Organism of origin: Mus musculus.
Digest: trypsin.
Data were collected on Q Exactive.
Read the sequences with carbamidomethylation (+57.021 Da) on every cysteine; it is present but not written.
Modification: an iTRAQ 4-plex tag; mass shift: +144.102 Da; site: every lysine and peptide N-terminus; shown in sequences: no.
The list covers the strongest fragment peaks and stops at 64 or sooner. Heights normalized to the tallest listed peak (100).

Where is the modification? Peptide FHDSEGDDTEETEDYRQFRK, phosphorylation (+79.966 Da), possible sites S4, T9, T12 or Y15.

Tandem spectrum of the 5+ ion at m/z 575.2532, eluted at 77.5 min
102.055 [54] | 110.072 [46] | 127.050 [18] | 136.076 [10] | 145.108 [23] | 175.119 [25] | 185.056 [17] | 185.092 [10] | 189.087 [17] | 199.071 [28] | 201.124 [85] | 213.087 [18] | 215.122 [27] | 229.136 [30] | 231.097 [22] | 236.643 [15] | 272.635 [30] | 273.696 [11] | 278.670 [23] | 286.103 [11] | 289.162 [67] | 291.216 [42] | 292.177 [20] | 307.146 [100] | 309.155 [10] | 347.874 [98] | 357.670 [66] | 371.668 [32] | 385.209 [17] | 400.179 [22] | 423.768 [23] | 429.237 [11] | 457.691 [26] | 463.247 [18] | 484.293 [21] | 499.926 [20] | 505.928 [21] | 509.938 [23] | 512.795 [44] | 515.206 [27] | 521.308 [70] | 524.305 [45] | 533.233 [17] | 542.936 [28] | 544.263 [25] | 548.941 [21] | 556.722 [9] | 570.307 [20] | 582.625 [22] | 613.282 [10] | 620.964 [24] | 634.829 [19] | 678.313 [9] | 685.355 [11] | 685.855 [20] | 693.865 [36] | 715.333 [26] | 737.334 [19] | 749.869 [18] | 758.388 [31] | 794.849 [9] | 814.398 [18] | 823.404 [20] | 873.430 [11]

The site is S4, that is, FHDS[+79.9663]EGDDTEETEDYRQFRK. A modification at S4 accounts for y12^3 at 582.625, y13^3 at 620.964 and y12^2 at 873.430, whereas one at T9 does not. Modification at S4 explains y13^3 at 620.964, y9^2 at 693.865 and y10^2 at 758.388; modification at T12 does not. Judged by y6^3 at 347.874, y6^2 at 521.308 and y9^2 at 693.865, the fit is to S4 and not to Y15.

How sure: confident
Explained peaks: {"102.055": "Imm-E", "110.072": "Imm-H", "136.076": "Imm-Y", "145.108": "cleaved tag", "213.087": "int TE-18", "215.122": "b2^2", "231.097": "int TE", "272.635": "b3^2", "291.216": "y1", "292.177": "b1", "307.146": "b4-98^2", "347.874": "y6^3", "371.668": "b5-98^2", "400.179": "b6-98^2", "429.237": "b2", "457.691": "b7-98^2", "505.928": "y10^3", "512.795": "y6-17^2", "515.206": "b8-98^2", "521.308": "y6^2", "544.263": "b3", "548.941": "y11^3", "570.307": "y7-17^2", "582.625": "y12^3", "613.282": "b4-98", "620.964": "y13^3", "634.829": "y8-17^2", "678.313": "y15^3", "685.355": "y9-17^2", "693.865": "y9^2", "749.869": "y10-17^2", "758.388": "y10^2", "814.398": "y11-17^2", "873.430": "y12^2"}